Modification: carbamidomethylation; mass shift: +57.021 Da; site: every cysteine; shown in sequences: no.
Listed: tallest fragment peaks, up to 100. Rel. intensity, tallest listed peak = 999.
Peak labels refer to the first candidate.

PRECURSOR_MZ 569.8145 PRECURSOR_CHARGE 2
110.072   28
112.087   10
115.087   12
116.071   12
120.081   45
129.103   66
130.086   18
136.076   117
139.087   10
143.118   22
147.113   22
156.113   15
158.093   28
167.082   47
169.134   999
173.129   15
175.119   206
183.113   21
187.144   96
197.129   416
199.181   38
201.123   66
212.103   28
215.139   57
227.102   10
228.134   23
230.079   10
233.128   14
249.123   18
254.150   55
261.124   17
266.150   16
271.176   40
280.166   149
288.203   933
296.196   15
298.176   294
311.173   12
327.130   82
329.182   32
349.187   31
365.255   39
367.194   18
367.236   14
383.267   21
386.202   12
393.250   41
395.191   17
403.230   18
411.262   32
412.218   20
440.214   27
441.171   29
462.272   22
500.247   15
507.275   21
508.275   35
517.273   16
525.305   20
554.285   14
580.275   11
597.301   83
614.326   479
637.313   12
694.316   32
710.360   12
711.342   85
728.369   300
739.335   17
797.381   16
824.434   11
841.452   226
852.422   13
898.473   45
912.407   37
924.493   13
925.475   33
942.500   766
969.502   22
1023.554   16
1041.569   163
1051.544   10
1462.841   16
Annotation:
- R-NH3 immonium, 112.087
- y(1)-NH3, 158.093
- a(2), 169.134
- internal VT-CO, 173.129
- y(1), 175.119
- internal VT-H2O, 183.113
- internal TL-CO, 187.144
- b(2), 197.129
- internal VT, 201.123
- internal NP, 212.103
- internal TL, 215.139
- internal LN, 228.134
- internal ND, 230.079
- y(2)-NH3, 271.176
- b(3)-H2O, 280.166
- y(2), 288.203
- b(3), 298.176
- internal TLN-H2O, 311.173
- internal PND, 327.130
- internal TLN, 329.182
- a(4), 383.267
- y(3)-NH3, 386.202
- b(4)-H2O, 393.250
- y(3), 403.230
- b(4), 411.262
- internal PNDI, 440.214
- internal NPND, 441.171
- y(4)-NH3, 500.247
- b(5)-NH3, 508.275
- y(4), 517.273
- b(5), 525.305
- y(5)-NH3, 597.301
- y(5), 614.326
- y(6)-H2O, 710.360
- y(6)-NH3, 711.342
- y(6), 728.369
- y(7), 841.452
- y(8)-H2O, 924.493
- y(8)-NH3, 925.475
- y(8), 942.500
- y(9)-H2O, 1023.554
- y(9), 1041.569
Possible peptides:
  PVTLNPNDIR | 99%
Monoisotopic mass: 1137.6142 Da
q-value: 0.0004
Precursor neutral mass: 1137.614 Da

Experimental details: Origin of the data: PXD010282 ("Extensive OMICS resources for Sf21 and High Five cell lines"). The study's record names Spodoptera frugiperda and Trichoplusia ni. The sample: strain: Sf21; material: cells; extract: tryptic peptides, high pH reversed-phase prefractionated; method: MaxQuant Andromeda peak list, HCD FTMS. Digestion protease: trypsin. Fragment m/z values are singly charged equivalents where a charge could be assigned, and as recorded otherwise.